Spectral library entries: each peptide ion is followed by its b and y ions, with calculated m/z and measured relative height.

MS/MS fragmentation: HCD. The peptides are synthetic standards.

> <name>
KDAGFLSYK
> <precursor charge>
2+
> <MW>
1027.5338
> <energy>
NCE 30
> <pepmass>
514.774
* 147.113(0.250) y1
* 244.129(0.100) b2
* 310.176(0.200) y2
* 315.166(0.040) b3
* 397.208(0.240) y3
* 510.292(0.110) y4
* 519.256(0.050) b5
* 632.340(0.060) b6
* 657.361(0.050) y5
* 714.382(0.200) y6
* 719.372(0.100) b7
* 785.419(0.490) y7
* 882.436(0.130) b8
* 900.446(1.000) y8

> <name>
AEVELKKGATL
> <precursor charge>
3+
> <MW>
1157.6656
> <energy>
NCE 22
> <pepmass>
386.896
* 132.102(0.040) y1
* 201.087(0.180) b2
* 233.150(0.010) y2
* 300.155(0.020) b3
* 365.745(0.090) y7++
* 429.198(0.010) b4
* 430.266(0.050) y8++
* 479.800(1.000) y9++
* 489.303(0.020) y5
* 514.293(0.020) b10++
* 544.322(0.530) y10++
* 617.398(0.020) y6
* 730.482(0.030) y7
* 859.525(0.010) y8

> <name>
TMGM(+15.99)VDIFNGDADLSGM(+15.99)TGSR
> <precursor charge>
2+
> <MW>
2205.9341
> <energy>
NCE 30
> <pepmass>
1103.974
* 175.119(0.110) y1
* 290.117(0.450) b3
* 319.172(0.250) y3
* 420.220(0.280) y4
* 437.152(0.780) b4
* 536.221(0.310) b5
* 624.277(0.490) y6
* 651.248(0.710) b6
* 711.309(0.590) y7
* 764.332(0.320) b7
* 824.393(0.640) y8
* 911.400(0.100) b8
* 939.420(0.300) y9
* 1010.457(0.650) y10
* 1125.484(0.240) y11
* 1182.505(0.930) y12
* 1296.548(0.900) y13
* 1443.617(1.000) y14
* 1556.701(0.240) y15
* 1671.728(0.270) y16

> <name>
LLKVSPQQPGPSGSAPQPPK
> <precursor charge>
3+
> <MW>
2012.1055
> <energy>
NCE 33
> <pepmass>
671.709
* 147.113(0.110) y1
* 171.113(0.030) y3++
* 227.175(0.110) b2
* 244.166(0.200) y2
* 341.218(1.000) y3
* 355.270(0.020) b3
* 383.745(0.140) b7++
* 447.774(0.050) b8++
* 454.339(0.140) b4
* 469.277(0.010) y4
* 483.256(0.380) y10++
* 511.767(0.060) y11++
* 541.371(0.220) b5
* 560.293(0.630) y12++
* 566.330(0.300) y5
* 637.367(0.090) y6
* 724.399(0.090) y7
* 736.878(0.060) y15++
* 766.482(0.210) b7
* 781.420(0.300) y8
* 868.452(0.210) y9
* 893.976(0.020) y18++
* 894.541(0.250) b8
* 965.505(0.360) y10
* 1022.527(0.210) y11
* 1048.615(0.030) b10
* 1119.579(0.610) y12

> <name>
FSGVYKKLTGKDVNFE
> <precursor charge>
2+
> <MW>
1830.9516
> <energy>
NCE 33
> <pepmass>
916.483
* 148.060(0.164) y1
* 235.108(0.672) b2
* 292.129(1.000) b3
* 295.129(0.705) y2
* 391.198(0.754) b4
* 409.172(0.164) y3
* 508.240(0.066) y4
* 554.261(0.213) b5
* 605.353(0.312) b11++
* 639.856(0.082) y11++
* 662.867(0.443) b12++
* 682.356(0.131) b6
* 712.401(0.623) b13++
* 721.388(0.066) y12++
* 751.362(0.148) y6
* 769.422(0.672) b14++
* 799.433(0.082) y14++
* 808.384(0.229) y7
* 810.451(0.344) b7
* 842.949(0.410) y15++
* 909.431(0.295) y8
* 923.535(0.426) b8
* 1022.515(0.279) y9
* 1024.583(0.246) b9
* 1081.604(0.115) b10
* 1150.610(0.443) y10
* 1209.699(0.131) b11
* 1278.705(0.262) y11
* 1324.726(0.164) b12
* 1423.794(0.164) b13
* 1441.769(0.229) y12
* 1537.837(0.049) b14

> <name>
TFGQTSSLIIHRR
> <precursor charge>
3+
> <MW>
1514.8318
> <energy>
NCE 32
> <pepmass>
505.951
* 175.119(0.040) y1
* 249.123(0.050) b2
* 447.785(0.010) y7++
* 491.301(0.050) y8++
* 541.825(0.120) y9++
* 605.854(0.090) y10++
* 634.365(1.000) y11++
* 707.899(0.110) y12++

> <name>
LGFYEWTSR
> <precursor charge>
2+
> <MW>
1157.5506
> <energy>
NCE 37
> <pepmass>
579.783
* 171.113(0.210) b2
* 175.119(0.250) y1
* 262.151(0.140) y2
* 318.181(0.150) b3
* 363.199(0.280) y3
* 549.278(0.940) y4
* 678.321(0.940) y5
* 841.384(1.000) y6
* 988.452(0.230) y7
* 1045.474(0.710) y8

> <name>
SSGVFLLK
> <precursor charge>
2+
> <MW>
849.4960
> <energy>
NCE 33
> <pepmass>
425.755
* 147.113(0.514) y1
* 175.071(0.541) b2
* 232.093(0.108) b3
* 260.197(0.784) y2
* 310.213(0.027) y5++
* 331.161(0.041) b4
* 373.281(0.419) y3
* 382.239(0.054) y7++
* 478.230(0.014) b5
* 520.349(0.824) y4
* 619.418(0.189) y5
* 676.439(1.000) y6
* 763.471(0.324) y7

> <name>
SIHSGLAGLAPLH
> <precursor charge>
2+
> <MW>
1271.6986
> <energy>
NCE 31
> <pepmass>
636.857
* 156.077(1.000) y1
* 201.123(0.060) b2
* 269.161(0.090) y2
* 338.182(0.360) b3
* 366.214(0.720) y3
* 418.735(0.010) b9++
* 425.214(0.110) b4
* 437.251(0.160) y4
* 454.253(0.020) b10++
* 482.236(0.060) b5
* 536.799(0.600) y11++
* 550.335(0.030) y5
* 593.341(0.030) y12++
* 595.320(0.120) b6
* 607.356(0.110) y6
* 666.357(0.100) b7
* 678.393(0.120) y7
* 723.378(0.100) b8
* 791.477(0.040) y8
* 836.462(0.150) b9
* 848.499(0.150) y9
* 907.500(0.250) b10
* 935.531(0.270) y10
* 1004.552(0.010) b11
* 1072.590(0.050) y11
* 1117.636(0.080) b12

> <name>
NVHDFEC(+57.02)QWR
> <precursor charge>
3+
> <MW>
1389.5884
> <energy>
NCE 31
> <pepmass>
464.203
* 175.119(0.560) y1
* 245.132(0.030) y3++
* 325.147(0.040) y4++
* 351.178(0.150) b3
* 361.198(0.980) y2
* 371.661(0.050) b6++
* 466.204(0.420) b4
* 489.257(1.000) y3
* 589.246(0.040) y8++
* 613.273(0.410) b5
* 649.287(0.960) y4
* 742.315(0.370) b6
* 778.330(0.050) y5
* 925.398(0.040) y6
* 1040.425(0.100) y7

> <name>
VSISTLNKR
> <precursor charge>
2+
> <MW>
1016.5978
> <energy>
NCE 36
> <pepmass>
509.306
* 175.119(0.200) y1
* 187.108(0.160) b2
* 265.674(0.010) y4++
* 303.214(0.030) y2
* 316.198(0.020) y5++
* 359.714(0.160) y6++
* 416.256(0.060) y7++
* 417.257(0.090) y3
* 459.772(0.100) y8++
* 530.341(0.120) y4
* 631.389(0.250) y5
* 718.421(1.000) y6
* 831.505(0.300) y7
* 918.537(0.330) y8

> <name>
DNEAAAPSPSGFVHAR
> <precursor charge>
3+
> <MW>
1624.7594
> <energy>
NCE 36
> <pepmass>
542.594
* 175.119(0.110) y1
* 230.077(0.460) b2
* 246.156(0.080) y2
* 343.690(0.040) y6++
* 359.120(0.260) b3
* 383.215(0.180) y3
* 387.206(0.050) y7++
* 430.157(0.080) b4
* 435.733(1.000) y8++
* 479.249(0.180) y9++
* 482.283(0.160) y4
* 501.194(0.050) b5
* 527.775(0.150) y10++
* 563.294(0.020) y11++
* 572.231(0.010) b6
* 629.352(0.110) y5
* 634.331(0.010) y13++
* 686.373(0.370) y6
* 773.405(0.500) y7
* 870.458(1.000) y8
* 957.490(0.350) y9
* 1054.543(0.320) y10

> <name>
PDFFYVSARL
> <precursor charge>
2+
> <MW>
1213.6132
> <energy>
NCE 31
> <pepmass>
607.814
* 213.087(1.000) b2
* 288.203(0.030) y2
* 359.240(0.060) y3
* 360.155(0.670) b3
* 446.272(0.370) y4
* 507.224(0.150) b4
* 542.267(0.040) b9++
* 545.341(0.520) y5
* 670.287(0.090) b5
* 708.404(0.970) y6
* 769.356(0.010) b6
* 855.472(0.620) y7
* 1002.541(0.530) y8
* 1117.568(0.420) y9